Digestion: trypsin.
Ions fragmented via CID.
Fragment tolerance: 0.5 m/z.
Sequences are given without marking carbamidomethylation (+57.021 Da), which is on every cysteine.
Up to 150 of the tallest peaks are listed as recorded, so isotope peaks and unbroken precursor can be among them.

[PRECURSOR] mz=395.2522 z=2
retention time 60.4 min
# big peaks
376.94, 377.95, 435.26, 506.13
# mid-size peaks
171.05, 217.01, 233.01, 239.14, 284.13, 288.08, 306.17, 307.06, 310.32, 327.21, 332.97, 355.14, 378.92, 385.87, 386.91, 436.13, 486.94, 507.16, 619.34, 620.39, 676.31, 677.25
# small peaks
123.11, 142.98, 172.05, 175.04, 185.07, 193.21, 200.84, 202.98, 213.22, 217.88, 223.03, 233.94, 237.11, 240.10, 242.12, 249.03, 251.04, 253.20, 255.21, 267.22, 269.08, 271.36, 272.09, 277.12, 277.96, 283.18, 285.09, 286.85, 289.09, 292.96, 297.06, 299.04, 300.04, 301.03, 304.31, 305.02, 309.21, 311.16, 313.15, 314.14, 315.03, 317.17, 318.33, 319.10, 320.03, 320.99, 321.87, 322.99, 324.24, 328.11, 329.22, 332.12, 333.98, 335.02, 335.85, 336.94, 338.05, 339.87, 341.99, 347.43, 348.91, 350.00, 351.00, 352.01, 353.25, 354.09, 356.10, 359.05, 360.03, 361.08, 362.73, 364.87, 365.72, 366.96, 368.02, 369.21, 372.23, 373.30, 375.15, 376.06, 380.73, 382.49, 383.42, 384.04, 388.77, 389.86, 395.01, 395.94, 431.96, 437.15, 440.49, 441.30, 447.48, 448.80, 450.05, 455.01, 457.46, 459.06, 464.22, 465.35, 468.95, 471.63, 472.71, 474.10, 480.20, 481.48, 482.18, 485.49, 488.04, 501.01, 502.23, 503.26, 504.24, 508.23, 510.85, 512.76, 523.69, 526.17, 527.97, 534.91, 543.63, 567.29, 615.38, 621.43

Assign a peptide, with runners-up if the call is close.
LGLAFLR
Assignment confidence: very likely
Could also be: GILAIFR (long shot)

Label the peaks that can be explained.
b2 at 171.05 | y1 at 175.04 | b3 at 284.13 | y2 at 288.08 | y5++ at 310.32 | a4 at 327.21 | b4 at 355.14 | b4 isotope at 356.10 | y3 at 435.26 | y3 isotope at 436.13 | b5 at 502.23 | y4 at 506.13 | y4 isotope at 507.16 | y5 at 619.34 | y5 isotope at 620.39 | y6 at 676.31